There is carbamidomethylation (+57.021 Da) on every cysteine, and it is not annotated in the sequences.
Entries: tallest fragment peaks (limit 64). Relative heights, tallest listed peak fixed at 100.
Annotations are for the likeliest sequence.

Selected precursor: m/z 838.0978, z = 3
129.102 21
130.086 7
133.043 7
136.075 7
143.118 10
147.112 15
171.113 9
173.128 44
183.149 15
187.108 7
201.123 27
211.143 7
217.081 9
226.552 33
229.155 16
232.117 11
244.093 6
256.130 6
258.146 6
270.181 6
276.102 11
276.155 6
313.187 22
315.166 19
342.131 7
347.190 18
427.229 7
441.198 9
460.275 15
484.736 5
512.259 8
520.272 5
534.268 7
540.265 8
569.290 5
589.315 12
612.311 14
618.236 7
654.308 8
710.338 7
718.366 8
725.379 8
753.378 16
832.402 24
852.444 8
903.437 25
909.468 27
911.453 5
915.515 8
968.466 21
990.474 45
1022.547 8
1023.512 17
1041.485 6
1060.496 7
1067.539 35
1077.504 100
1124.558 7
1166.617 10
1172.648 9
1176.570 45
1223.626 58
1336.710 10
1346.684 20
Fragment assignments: 147.112 [y1], 276.155 [y2], 347.190 [y3], 460.275 [y4], 589.315 [y5], 718.366 [y6], 832.402 [y7], 903.437 [y8], 990.474 [y9], 1077.504 [y10], 1176.570 [y11], 1346.684 [y13], 201.123 [b2], 315.166 [b3], 968.466 [b9], 484.736 [b9^2+], 1067.539 [b10], 534.268 [b10^2+], 1166.617 [b11], 1223.626 [b12], 612.311 [b12^2+], 1336.710 [b13], 129.102 [y1-H2O], 130.086 [y1-NH3], 258.146 [y2-H2O], 173.128 [a2], 143.118 [internal GI-CO], 171.113 [internal GI], 187.108 [internal VS], 244.093 [internal NE], 270.181 [internal VGI], 313.187 [internal PSK], 342.131 [internal PDE], 427.229 [internal NPSK], 441.198 [internal PDEV], 540.265 [internal PDEVV], 654.308 [internal PSKPDE]
Top candidate: SINPSKPDEVVGIVSSANEELAEK (prob. 99%)
Error: +0.5 ppm; Explained intensity: 72%; Bond coverage: 17 of 23; Protein match: L-glutamate gamma-semialdehyde dehydrogenase (Ferpe_1995, H9UEV0); Protein positions: 62-85; Organism: Fervidobacterium pennivorans; Residues whose order the peaks leave open: S1-I2, P4-E9

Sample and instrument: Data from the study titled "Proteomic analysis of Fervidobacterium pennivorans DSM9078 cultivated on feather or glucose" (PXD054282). The origin of the sample is Fervidobacterium pennivorans DSM 9078. Sample details: strain: DSM 9078; genome: CP003260. Enzyme used for proteolysis: trypsin. Source instrument: Orbitrap Exploris 480.